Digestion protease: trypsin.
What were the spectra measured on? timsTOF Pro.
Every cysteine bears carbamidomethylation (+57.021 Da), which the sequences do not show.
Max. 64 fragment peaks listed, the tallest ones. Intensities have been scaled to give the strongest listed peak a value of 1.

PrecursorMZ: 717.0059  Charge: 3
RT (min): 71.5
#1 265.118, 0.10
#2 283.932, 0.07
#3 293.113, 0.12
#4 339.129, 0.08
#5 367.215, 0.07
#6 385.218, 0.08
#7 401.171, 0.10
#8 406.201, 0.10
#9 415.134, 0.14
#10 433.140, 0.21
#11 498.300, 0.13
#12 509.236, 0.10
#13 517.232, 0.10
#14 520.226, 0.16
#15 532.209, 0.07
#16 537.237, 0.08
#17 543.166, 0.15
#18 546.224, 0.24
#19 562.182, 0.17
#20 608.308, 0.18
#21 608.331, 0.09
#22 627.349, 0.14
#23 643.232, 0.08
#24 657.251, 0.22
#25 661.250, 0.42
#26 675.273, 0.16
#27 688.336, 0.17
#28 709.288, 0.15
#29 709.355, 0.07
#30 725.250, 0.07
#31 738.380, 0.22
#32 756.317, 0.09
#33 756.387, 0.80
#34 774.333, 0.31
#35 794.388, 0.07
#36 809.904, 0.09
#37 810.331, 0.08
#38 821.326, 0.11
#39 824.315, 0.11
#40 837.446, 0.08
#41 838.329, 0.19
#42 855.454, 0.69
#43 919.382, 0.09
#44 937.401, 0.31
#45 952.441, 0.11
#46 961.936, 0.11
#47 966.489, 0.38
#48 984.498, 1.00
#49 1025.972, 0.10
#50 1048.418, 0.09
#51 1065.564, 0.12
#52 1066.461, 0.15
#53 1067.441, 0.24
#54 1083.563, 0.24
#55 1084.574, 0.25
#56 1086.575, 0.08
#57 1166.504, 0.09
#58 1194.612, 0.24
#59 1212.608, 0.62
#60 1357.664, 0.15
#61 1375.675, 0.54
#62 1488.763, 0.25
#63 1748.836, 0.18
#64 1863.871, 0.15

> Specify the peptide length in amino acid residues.
Residue count: 18.

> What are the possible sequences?
VEGDMEIYEVEVEELHTK - 99%

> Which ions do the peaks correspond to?
internal-YE-CO (265.118); internal-YE (293.113); y(3)-H2O (367.215); y(3) (385.218); b(4) (401.171); internal-EGDM (433.140); y(4) (498.300); internal-EELH (509.236); b(5) (532.209); internal-MEIY (537.237); y(5) (627.349); b(6)-H2O (643.232); b(6) (661.250); y(11)++ (688.336); y(6)-H2O (738.380); b(7)-H2O (756.317); y(6) (756.387); b(7) (774.333); y(7)-H2O (837.446); y(7) (855.454); b(8)-H2O (919.382); b(8) (937.401); y(16)-NH3++ (952.441); y(8)-H2O (966.489); y(8) (984.498); b(9)-H2O (1048.418); y(9)-H2O (1065.564); y(9) (1083.563); y(9) M+1 (1084.574); y(10)-H2O (1194.612); y(10) (1212.608); y(11)-H2O (1357.664); y(11) (1375.675); y(12) (1488.763); y(14) (1748.836); y(15) (1863.871)

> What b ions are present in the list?
b4, b5, b6, b7 and b8.

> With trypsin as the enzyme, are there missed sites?
No missed cleavages.